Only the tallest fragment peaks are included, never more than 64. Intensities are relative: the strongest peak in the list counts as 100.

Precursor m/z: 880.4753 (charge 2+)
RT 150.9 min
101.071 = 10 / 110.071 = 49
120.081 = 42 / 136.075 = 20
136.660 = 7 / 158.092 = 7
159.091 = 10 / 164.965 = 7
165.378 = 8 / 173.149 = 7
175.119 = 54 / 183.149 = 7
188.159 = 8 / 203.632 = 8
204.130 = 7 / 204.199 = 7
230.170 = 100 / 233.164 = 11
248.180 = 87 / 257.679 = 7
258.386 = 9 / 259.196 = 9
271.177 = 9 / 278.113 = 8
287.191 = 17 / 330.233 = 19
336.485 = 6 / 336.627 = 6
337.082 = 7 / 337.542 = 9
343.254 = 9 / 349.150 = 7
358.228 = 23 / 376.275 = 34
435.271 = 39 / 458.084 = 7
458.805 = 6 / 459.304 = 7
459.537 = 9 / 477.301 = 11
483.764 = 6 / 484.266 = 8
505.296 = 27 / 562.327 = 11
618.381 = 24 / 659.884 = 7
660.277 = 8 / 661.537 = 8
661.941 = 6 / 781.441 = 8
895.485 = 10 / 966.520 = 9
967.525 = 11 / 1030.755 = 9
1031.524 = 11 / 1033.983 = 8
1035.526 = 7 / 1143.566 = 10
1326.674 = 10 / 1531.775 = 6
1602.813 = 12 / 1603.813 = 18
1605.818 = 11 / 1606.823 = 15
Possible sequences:
#1 [TMT6plex]-GAFIYNALMDFIR | 99%
Modified residues: a TMT 6/10/11-plex tag on the N-terminus; Error: +1.7 ppm; Bonds covered: 9 of 12; From protein: Threonine--tRNA ligase 2, cytoplasmic (Tars3, Q8BLY2); Location: 416-428; Precursor neutral mass: 1758.936 Da
Fragment annotation: 175.119 -> y1+ | 435.271 -> y3+ | 287.191 -> b1+ | 358.228 -> b2+ | 505.296 -> b3+ | 618.381 -> b4+ | 781.441 -> b5+ | 895.485 -> b6+ | 966.520 -> b7+ | 158.092 -> y1-NH3+ | 271.177 -> y2-NH3+ | 259.196 -> a1+ | 330.233 -> a2+ | 477.301 -> a3+ | 349.150 -> internal YNA | 120.081 -> imm(F) | 136.075 -> imm(Y) | 230.170 -> cleaved tag

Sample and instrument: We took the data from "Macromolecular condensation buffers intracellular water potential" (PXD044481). The sample analysed here came from Mus musculus. Sample details: material: primary lung fibroblasts; tmt channels: control, hypoosmotic, hyperosmotic, low temperature, high temperature (duplicates) mixed in one run. Proteins were digested with trypsin. The instrument was Q Exactive, and the fragmentation method was HCD.